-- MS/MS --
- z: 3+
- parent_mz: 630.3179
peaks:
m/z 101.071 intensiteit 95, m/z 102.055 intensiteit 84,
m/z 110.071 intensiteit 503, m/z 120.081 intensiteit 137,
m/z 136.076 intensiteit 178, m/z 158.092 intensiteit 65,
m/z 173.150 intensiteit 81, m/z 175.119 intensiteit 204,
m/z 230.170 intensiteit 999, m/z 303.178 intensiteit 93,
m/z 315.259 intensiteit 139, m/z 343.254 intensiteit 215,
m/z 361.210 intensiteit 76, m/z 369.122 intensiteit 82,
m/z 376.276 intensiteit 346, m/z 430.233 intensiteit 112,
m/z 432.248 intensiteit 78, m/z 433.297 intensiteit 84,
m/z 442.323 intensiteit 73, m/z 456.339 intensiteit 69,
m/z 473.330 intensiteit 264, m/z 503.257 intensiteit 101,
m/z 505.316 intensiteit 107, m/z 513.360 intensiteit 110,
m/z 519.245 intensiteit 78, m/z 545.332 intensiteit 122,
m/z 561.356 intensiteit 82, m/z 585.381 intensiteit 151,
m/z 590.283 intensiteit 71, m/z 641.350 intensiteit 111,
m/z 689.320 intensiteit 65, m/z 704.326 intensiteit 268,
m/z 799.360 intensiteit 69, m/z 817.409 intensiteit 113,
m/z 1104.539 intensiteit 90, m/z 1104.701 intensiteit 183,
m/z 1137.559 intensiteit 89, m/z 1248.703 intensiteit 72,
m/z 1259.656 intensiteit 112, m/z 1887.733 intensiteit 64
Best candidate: (+229.16)-Q(+0.98)C(+57.02)ANLQAAIADAEQR, probability 98%
Mods: a TMT 6/10/11-plex tag on the N-terminus, deamidation on Q1 and carbamidomethylation on C2
Chemical formula: C74[13C]4H130N23[15N]O28S
Calculated monoisotopic mass: 1887.9312 Da
Matched intensity: 37%
Backbone bonds with an ion: 8 of 14
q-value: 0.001
Order not shown by the fragments: Q1-C2, Q6-I9, A10-D11, A12-E13
Peaks accounted for: y(1) = 175.119, y(2) = 303.178, y(4) = 503.257, y(6) = 689.320, b(2) = 519.245, b(3) = 590.283, b(4) = 704.326, b(5) = 817.409, y(1)-NH3 = 158.092, immonium Q = 101.071, immonium E = 102.055, intact tag = 230.170

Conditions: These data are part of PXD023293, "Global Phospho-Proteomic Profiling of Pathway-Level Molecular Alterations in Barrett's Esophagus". Species sampled: Homo sapiens. Sample details: material: esophageal biopsy; multiplexed: Barrett's esophagus, paired adjacent normal and non-Barrett's control biopsies. Digestion enzyme: trypsin. Instrument used: Q Exactive HF-X. Note that fragments of known charge are reported as if singly charged.